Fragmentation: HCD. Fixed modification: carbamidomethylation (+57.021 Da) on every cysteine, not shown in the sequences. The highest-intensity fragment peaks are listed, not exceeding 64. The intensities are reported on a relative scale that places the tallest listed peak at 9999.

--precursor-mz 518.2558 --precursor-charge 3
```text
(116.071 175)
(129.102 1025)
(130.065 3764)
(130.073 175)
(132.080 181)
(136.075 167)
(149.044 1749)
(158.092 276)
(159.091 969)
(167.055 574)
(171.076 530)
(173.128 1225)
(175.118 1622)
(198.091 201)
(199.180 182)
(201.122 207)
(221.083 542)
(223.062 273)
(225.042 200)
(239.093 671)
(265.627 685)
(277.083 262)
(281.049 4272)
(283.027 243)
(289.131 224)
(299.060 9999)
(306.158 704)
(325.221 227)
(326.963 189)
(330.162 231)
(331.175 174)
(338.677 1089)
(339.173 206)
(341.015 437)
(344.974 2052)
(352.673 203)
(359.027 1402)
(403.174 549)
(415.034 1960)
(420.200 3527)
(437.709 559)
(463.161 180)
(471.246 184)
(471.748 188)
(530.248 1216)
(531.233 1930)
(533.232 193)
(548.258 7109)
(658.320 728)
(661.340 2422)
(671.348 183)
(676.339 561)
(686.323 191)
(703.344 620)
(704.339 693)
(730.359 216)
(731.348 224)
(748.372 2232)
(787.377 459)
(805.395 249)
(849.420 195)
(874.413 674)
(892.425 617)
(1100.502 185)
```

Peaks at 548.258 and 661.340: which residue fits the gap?
It works out to 113.082, which fits leucine or isoleucine (L/I) (residue mass 113.084).

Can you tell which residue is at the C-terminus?
R, arginine.

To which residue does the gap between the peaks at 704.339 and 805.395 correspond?
A residue mass of 101.048, that of threonine (T), matches the observed gap of 101.056.

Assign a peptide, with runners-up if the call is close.
KLM[Oxidation]EWTSLQNMR, 99%

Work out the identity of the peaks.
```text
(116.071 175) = ?
(129.102 1025) = ?
(130.065 3764) = ?
(130.073 175) = ?
(132.080 181) = ?
(136.075 167) = ?
(149.044 1749) = ?
(158.092 276) = y1-NH3
(159.091 969) = immonium W
(167.055 574) = ?
(171.076 530) = ?
(173.128 1225) = ?
(175.118 1622) = y1
(198.091 201) = ?
(199.180 182) = ?
(201.122 207) = ?
(221.083 542) = ?
(223.062 273) = ?
(225.042 200) = ?
(239.093 671) = ?
(265.627 685) = ?
(277.083 262) = ?
(281.049 4272) = ?
(283.027 243) = ?
(289.131 224) = y2-NH3
(299.060 9999) = ?
(306.158 704) = y2
(325.221 227) = b3-CH4SO
(326.963 189) = ?
(330.162 231) = ?
(331.175 174) = y5++
(338.677 1089) = ?
(339.173 206) = ?
(341.015 437) = ?
(344.974 2052) = ?
(352.673 203) = b5++
(359.027 1402) = ?
(403.174 549) = y3-NH3
(415.034 1960) = ?
(420.200 3527) = y3
(437.709 559) = b7-H2O++
(463.161 180) = int. M[Oxidation]EW
(471.246 184) = ?
(471.748 188) = ?
(530.248 1216) = y4-H2O
(531.233 1930) = y4-NH3
(533.232 193) = ?
(548.258 7109) = y4
(658.320 728) = ?
(661.340 2422) = y5
(671.348 183) = ?
(676.339 561) = ?
(686.323 191) = b5-H2O
(703.344 620) = ?
(704.339 693) = b5
(730.359 216) = y6-H2O
(731.348 224) = y6-NH3
(748.372 2232) = y6
(787.377 459) = b6-H2O
(805.395 249) = b6
(849.420 195) = y7
(874.413 674) = b7-H2O
(892.425 617) = b7
(1100.502 185) = ?
```

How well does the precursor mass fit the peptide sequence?
Referenced to the computed m/z of 518.2585, the error is -5.3 ppm.

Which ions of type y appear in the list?
y1, y2, y3, y4, y5, y6 and y7.